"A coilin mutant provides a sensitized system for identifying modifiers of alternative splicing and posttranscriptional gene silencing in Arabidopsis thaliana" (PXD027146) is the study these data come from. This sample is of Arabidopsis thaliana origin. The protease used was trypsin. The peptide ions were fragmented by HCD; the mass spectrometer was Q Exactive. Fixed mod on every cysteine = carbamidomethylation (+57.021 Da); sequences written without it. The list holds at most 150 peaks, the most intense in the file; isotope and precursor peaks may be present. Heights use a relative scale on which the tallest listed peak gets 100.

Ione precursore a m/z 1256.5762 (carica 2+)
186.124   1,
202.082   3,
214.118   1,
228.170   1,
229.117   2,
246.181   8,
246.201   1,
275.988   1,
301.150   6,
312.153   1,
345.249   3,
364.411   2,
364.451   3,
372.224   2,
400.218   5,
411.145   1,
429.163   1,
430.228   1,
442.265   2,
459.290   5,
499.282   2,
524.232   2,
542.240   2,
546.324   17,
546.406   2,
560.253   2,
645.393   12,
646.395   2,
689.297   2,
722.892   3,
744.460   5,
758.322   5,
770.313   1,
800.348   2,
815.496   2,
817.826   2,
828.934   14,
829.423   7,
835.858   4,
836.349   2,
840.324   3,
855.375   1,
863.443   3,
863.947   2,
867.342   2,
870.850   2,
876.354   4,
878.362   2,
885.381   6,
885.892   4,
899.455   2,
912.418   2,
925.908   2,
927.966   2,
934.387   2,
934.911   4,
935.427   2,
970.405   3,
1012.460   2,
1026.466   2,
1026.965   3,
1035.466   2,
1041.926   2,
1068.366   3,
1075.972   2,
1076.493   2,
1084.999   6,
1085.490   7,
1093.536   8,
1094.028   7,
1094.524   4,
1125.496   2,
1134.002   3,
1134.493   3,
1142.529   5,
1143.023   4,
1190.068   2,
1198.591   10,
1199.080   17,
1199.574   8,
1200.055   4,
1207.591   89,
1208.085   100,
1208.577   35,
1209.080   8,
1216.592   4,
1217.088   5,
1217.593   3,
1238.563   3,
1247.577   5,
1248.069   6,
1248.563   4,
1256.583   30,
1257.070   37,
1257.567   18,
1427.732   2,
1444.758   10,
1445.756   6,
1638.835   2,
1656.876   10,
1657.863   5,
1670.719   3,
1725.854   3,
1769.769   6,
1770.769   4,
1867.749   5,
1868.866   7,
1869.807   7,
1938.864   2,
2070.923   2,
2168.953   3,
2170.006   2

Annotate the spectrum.
186.124 int. NV-CO, 202.082 int. SN, 214.118 int. NV, 228.170 y(2)-H2O, 229.117 b(2), 246.181 y(2), 301.150 int. VSN, 312.153 b(3)-H2O, 345.249 y(3), 400.218 int. VVSN, 442.265 y(4)-NH3, 459.290 y(4), 542.240 b(5)-H2O, 546.324 y(5), 560.253 b(5), 645.393 y(6), 646.395 y(6) 13C, 689.297 b(6), 722.892 y(13) 2+, 744.460 y(7), 758.322 b(7)-H3PO4, 800.348 b(14)-H3PO4 2+, 815.496 y(8), 828.934 y(15) 2+, 835.858 b(15)-H3PO4 2+, 840.324 b(14)-H2O 2+, 855.375 b(8)-H3PO4, 863.443 y(16)-H3PO4 2+, 863.947 y(16)-H3PO4 2+ 13C, 885.381 b(16)-H3PO4 2+, 912.418 y(16) 2+, 927.966 y(17)-H3PO4 2+, 934.387 b(16) 2+, 934.911 b(17)-H3PO4 2+, 970.405 b(9)-H3PO4, 1035.466 b(19)-H3PO4 2+, 1068.366 b(9), 1084.999 b(20)-H3PO4 2+, 1093.536 y(20)-H3PO4 2+, 1125.496 b(20)-NH3 2+, 1134.002 b(20) 2+, 1142.529 y(20) 2+, 1143.023 y(20) 2+ 13C, 1200.055 y(21) 2+, 1207.591 prec-H3PO4 2+, 1208.085 prec-H3PO4 2+ 13C, 1208.577 prec-H3PO4 2+ 13C2, 1209.080 prec-H3PO4 2+ 13C3, 1247.577 prec-H2O 2+, 1248.069 prec-H2O 2+ 13C, 1248.563 prec-H2O 2+ 13C2, 1427.732 y(13)-NH3, 1444.758 y(13), 1445.756 y(13) 13C, 1638.835 y(15)-H2O, 1656.876 y(15), 1670.719 b(15)-H3PO4, 1725.854 y(16)-H3PO4, 1769.769 b(16)-H3PO4, 1770.769 b(16)-H3PO4 13C, 1867.749 b(16), 1868.866 b(17)-H3PO4, 2168.953 b(20)-H3PO4

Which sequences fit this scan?
  LDTTEES(+79.97)PDERENTAVVSNVVK [secure]

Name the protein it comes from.
Coilin (COIL, Q8RWK8), residues 181 to 202.

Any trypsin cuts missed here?
1 skipped, after R11.